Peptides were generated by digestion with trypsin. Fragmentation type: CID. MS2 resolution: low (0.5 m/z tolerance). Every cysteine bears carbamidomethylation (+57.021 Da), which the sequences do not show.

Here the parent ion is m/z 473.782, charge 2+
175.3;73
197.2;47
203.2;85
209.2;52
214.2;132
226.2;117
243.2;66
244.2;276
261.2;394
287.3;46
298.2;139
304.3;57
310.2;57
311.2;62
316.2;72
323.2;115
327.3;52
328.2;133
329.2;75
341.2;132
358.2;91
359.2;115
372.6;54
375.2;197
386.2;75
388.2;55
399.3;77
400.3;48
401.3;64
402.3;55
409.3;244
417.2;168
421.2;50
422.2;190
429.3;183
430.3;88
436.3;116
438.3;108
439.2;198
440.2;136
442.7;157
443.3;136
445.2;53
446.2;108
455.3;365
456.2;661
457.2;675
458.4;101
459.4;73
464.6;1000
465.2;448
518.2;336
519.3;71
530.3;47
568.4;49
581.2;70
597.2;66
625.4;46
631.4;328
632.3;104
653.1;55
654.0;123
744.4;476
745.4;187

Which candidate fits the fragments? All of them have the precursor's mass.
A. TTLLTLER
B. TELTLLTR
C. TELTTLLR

It is A, TTLLTLER. The counts of b and y ions that match are 11 for A, 3 for B and 4 for C.

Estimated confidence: near certain, 99%
Fragment matches:
* 304.3 = y2
* 417.2 = y3
* 518.2 = y4
* 631.4 = y5
* 744.4 = y6
* 316.2 = b3
* 429.3 = b4
* 530.3 = b5
* 399.3 = y3-H2O
* 298.2 = b3-H2O
* 625.4 = b6-H2O
* 401.3 = a4
* 464.6 = p-H2O^2
* 519.3 = y4+i
* 632.3 = y5+i
* 745.4 = y6+i